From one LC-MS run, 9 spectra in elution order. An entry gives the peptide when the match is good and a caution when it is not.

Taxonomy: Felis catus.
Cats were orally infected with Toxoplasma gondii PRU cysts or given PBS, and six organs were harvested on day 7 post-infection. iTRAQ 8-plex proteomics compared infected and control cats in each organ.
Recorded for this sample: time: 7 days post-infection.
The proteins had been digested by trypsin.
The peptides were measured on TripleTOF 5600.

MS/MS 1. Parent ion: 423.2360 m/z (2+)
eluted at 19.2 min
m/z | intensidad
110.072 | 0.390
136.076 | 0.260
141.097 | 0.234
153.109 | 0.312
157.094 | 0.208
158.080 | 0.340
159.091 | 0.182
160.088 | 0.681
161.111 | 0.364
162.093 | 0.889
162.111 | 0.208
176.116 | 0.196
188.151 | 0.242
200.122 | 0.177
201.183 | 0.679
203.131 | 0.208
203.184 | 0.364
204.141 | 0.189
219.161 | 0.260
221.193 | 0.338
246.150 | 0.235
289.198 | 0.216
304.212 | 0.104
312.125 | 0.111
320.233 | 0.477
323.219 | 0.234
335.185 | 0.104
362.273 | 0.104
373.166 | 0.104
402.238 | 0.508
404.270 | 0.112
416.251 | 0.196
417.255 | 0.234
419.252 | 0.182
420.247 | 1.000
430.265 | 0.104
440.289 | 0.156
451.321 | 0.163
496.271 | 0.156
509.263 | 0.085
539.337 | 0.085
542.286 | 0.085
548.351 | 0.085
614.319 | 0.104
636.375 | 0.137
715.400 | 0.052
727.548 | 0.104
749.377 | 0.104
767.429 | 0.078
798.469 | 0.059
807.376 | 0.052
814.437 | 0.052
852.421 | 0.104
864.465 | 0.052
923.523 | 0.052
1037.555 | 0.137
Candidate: not identified

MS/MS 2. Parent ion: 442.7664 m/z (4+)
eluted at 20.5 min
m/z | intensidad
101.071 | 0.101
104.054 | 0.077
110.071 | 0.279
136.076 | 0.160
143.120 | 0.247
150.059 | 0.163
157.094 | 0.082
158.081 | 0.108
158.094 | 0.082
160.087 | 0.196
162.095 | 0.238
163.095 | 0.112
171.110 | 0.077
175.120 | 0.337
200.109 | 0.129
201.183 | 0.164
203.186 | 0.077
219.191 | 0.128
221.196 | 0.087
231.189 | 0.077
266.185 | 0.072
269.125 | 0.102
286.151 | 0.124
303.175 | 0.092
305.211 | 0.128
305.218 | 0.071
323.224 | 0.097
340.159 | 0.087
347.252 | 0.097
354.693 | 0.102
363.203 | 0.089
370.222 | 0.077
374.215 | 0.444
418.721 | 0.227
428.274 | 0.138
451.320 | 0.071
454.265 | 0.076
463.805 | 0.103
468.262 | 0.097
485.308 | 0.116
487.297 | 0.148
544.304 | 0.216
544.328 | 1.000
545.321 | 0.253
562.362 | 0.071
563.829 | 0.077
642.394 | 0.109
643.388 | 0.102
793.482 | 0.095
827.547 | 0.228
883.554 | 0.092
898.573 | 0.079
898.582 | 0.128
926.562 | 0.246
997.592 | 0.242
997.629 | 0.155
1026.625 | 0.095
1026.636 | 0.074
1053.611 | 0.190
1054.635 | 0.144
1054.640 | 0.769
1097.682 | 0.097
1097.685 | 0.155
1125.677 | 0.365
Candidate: [iTRAQ8plex]-TRPPVAAGAVGLAQR (confidence 99%)
Labelled peaks: 101.07 [immonium Q]; 158.09 [y1-NH3]; 175.12 [y1]; 286.15 [y2-NH3]; 303.18 [y2]; 305.21 [cleaved tag]; 370.22 [b4-NH3^2]; 374.22 [y3]; 428.27 [b5^2]; 487.30 [y4]; 544.33 [y5]; 562.36 [b2]; 642.39 [b3-NH3]; 643.39 [y6]; 898.58 [a6]; 926.56 [b6]; 997.59 [b7]; 1026.64 [a8]; 1054.64 [b8]; 1125.68 [b9]

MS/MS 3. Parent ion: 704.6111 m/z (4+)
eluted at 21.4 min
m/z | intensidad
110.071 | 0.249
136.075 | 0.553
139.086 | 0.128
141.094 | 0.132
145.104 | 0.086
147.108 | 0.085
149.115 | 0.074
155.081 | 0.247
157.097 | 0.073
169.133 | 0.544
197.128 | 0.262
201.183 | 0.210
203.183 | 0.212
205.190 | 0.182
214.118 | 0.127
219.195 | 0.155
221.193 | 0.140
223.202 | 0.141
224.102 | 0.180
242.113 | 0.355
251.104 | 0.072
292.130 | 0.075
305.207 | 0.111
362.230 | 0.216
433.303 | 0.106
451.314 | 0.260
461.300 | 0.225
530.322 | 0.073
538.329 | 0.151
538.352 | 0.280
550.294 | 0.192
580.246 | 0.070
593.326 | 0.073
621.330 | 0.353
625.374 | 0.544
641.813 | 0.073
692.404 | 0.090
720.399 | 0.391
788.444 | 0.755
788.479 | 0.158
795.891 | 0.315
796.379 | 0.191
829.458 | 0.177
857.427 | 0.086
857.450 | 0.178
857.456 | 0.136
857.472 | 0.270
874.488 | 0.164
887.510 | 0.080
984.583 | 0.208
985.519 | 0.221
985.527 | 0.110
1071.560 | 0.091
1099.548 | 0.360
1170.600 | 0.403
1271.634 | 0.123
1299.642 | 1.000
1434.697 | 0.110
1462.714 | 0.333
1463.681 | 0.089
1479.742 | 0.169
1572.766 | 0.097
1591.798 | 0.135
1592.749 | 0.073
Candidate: [iTRAQ8plex]-GVC[Carbamidomethyl]VHQNAEYQPGSPVYSSK[iTRAQ8plex] (confidence 99%)
Labelled peaks: 110.07 [immonium H]; 136.08 [immonium Y]; 155.08 [internal PG]; 169.13 [internal PV-CO]; 197.13 [internal PV]; 224.10 [internal PGS-H2O]; 242.11 [internal PGS]; 251.10 [internal YS]; 292.13 [internal YQ]; 362.23 [b1]; 433.30 [a2]; 451.31 [y1]; 461.30 [b2]; 538.35 [y2]; 550.29 [b7^2]; 621.33 [b3]; 625.37 [y3]; 641.81 [b9-NH3^2]; 692.40 [a4]; 720.40 [b4]; 788.44 [y4]; 795.89 [b11^2]; 829.46 [a5]; 857.46 [b5]; 887.51 [y5]; 984.58 [y6]; 985.52 [b6]; 1071.56 [a7]; 1099.55 [b7]; 1170.60 [b8]; 1299.64 [b9]; 1434.70 [a10]; 1462.71 [b10]; 1572.77 [b11-H2O]

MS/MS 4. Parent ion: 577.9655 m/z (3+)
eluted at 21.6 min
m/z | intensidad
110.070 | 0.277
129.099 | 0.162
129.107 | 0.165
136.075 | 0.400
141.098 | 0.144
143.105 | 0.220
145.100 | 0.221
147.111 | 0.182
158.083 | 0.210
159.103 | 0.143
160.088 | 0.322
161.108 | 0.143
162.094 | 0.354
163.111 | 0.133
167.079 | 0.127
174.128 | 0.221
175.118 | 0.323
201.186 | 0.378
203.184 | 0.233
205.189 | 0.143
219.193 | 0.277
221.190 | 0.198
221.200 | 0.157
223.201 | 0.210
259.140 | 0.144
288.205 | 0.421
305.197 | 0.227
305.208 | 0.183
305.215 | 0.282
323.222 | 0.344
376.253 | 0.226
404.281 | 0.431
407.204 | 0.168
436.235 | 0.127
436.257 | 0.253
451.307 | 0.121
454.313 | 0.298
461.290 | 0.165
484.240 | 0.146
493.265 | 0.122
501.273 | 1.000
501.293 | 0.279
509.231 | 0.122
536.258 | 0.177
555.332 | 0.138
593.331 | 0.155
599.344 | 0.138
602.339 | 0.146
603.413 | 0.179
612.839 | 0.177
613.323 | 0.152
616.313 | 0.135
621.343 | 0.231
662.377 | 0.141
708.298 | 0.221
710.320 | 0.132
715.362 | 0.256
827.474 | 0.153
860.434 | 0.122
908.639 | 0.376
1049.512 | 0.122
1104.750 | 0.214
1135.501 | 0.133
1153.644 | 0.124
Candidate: unassigned

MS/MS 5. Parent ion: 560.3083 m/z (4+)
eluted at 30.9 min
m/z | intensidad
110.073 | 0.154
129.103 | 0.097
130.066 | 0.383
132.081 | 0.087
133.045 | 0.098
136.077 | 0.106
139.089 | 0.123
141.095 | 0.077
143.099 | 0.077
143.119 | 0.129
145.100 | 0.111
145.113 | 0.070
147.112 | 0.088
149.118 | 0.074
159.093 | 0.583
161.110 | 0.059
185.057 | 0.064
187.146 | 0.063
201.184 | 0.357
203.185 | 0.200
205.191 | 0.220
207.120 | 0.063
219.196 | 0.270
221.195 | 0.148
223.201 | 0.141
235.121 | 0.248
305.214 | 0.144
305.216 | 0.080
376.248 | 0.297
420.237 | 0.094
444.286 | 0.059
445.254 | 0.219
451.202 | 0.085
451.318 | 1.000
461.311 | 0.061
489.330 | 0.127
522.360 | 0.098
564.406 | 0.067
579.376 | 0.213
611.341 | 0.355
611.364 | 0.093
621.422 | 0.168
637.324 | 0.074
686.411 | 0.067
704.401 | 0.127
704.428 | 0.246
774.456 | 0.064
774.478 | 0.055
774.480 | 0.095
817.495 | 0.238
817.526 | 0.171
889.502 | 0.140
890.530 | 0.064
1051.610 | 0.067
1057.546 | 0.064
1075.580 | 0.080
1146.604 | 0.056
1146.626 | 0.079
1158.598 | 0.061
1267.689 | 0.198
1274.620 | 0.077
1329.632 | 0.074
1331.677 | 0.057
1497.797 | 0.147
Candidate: no confident match

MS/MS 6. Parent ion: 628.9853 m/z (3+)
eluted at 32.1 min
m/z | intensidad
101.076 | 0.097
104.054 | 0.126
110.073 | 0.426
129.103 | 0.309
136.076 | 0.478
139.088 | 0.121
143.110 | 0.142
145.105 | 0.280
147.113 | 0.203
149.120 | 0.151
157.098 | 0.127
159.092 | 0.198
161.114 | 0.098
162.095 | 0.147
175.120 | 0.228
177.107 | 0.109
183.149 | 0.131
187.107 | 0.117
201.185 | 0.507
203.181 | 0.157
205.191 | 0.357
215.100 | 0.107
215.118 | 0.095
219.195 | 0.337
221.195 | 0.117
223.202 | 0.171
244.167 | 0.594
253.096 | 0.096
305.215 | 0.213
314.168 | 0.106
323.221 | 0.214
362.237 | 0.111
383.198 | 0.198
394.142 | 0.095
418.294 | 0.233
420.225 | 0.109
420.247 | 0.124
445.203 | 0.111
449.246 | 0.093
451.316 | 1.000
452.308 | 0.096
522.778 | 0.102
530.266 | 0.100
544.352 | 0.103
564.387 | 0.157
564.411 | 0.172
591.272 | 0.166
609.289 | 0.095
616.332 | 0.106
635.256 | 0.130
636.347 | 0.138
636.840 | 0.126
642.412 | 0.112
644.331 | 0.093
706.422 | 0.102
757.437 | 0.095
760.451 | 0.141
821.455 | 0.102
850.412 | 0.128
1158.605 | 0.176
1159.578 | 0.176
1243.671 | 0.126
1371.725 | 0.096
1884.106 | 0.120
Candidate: unassigned

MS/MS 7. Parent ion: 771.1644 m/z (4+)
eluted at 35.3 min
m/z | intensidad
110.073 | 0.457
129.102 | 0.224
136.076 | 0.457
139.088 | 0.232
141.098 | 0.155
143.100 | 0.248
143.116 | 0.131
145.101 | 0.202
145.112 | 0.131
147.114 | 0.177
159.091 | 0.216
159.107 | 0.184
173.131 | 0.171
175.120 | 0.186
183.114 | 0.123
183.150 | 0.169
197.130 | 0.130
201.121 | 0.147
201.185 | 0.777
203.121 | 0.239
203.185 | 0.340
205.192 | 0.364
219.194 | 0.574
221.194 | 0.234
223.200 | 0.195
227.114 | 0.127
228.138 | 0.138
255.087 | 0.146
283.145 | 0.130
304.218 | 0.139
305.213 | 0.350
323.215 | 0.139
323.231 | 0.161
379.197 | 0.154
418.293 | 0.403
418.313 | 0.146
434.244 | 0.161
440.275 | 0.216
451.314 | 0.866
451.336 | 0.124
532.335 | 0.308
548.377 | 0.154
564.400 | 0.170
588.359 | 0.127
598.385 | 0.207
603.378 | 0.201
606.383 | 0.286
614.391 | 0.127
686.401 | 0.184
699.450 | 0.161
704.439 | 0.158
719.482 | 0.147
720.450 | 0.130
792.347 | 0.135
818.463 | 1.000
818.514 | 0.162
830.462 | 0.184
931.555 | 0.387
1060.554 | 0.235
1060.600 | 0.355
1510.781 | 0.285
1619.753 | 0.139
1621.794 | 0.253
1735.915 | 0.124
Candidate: unidentified

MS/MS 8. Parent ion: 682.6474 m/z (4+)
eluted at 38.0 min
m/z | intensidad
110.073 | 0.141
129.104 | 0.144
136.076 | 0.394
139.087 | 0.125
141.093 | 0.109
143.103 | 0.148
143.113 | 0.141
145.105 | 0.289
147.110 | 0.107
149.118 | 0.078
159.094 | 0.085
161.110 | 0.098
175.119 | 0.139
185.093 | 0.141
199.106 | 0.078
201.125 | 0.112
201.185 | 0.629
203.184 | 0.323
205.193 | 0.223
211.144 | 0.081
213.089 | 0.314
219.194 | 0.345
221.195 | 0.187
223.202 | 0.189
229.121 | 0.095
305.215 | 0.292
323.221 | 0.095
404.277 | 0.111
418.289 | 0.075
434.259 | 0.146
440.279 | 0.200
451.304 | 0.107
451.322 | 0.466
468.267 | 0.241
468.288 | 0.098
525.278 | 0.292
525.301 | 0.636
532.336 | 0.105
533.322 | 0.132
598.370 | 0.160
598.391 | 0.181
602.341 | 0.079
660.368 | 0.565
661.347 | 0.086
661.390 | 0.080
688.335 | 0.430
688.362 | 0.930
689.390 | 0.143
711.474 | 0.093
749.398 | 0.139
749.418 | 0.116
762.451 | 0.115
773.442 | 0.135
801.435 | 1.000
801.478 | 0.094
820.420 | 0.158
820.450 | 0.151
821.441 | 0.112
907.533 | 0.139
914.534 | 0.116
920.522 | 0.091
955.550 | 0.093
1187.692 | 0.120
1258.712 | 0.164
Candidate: [iTRAQ8plex]-YGYILPDITK[iTRAQ8plex]DELFK[iTRAQ8plex] (confidence 99%)
Labelled peaks: 136.08 [immonium Y]; 305.22 [cleaved tag]; 440.28 [a1]; 451.32 [y1]; 468.27 [b1]; 525.30 [b2]; 598.39 [y2]; 660.37 [a3]; 688.36 [b3]; 711.47 [y3]; 801.44 [b4]; 801.48 [y8^2]; 907.53 [y10^2]; 914.53 [b5]; 955.55 [y5]

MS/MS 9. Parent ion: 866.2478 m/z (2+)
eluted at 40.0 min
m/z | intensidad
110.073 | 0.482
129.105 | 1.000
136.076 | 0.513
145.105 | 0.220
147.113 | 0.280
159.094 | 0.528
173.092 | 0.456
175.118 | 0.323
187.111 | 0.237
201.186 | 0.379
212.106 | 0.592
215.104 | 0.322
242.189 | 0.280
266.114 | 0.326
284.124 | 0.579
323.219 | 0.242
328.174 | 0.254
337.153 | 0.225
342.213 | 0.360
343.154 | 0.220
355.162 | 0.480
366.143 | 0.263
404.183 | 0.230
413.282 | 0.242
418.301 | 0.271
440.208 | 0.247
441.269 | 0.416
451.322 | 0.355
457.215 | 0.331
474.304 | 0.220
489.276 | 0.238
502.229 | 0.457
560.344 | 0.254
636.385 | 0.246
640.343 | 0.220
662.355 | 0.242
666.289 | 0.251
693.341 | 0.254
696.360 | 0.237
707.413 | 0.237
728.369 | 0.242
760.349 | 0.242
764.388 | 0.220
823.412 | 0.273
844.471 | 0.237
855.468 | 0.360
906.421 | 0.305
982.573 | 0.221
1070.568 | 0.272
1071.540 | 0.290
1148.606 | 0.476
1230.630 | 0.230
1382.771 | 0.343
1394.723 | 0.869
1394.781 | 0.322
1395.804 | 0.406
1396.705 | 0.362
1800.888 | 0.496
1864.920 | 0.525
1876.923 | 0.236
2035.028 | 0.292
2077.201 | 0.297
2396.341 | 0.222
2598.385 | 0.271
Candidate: unidentified